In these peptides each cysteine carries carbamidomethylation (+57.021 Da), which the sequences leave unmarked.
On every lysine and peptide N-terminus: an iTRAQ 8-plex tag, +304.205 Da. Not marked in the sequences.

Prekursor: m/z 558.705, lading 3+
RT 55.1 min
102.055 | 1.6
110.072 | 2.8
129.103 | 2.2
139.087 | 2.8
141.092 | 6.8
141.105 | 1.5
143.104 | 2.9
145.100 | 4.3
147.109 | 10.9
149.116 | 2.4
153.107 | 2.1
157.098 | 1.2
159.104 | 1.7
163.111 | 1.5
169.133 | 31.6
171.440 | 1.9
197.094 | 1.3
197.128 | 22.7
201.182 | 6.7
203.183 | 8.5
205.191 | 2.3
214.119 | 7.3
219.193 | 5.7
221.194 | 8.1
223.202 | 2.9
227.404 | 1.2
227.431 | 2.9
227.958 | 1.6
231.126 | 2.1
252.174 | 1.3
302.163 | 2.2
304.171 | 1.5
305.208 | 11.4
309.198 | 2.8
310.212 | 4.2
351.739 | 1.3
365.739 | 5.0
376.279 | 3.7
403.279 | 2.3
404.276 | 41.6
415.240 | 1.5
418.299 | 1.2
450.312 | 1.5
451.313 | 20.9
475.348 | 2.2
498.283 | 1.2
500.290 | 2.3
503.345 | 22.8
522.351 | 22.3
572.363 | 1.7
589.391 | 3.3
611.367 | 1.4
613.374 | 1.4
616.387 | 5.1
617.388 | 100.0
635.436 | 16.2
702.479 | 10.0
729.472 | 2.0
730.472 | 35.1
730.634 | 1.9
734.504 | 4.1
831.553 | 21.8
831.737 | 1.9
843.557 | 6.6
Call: VVNIIPVIAK
Assignment confidence: confident, 99%
Theoretical neutral mass: 1673.1065 Da
Matched intensity: 75%
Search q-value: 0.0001
Protein: Neuronal-specific septin-3 (SEPTIN3, A0A8C2PGB6)
Taxon: Capra hircus
Ion assignments: 169.133 int PV-CO, 197.128 int PV, 214.119 int VN, 305.208 whole tag, 310.212 int IPV, 376.279 a1, 404.276 b1, 451.313 y1, 475.348 a2, 503.345 b2, 522.351 y2, 589.391 a3, 617.388 b3, 635.436 y3, 702.479 a4, 730.472 b4, 734.504 y4, 831.553 y5, 843.557 b5

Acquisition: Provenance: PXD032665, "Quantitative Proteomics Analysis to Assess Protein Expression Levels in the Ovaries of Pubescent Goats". In terms of species, the sample is from Capra hircus. The sample was digested using trypsin. Spectra from Q Exactive HF.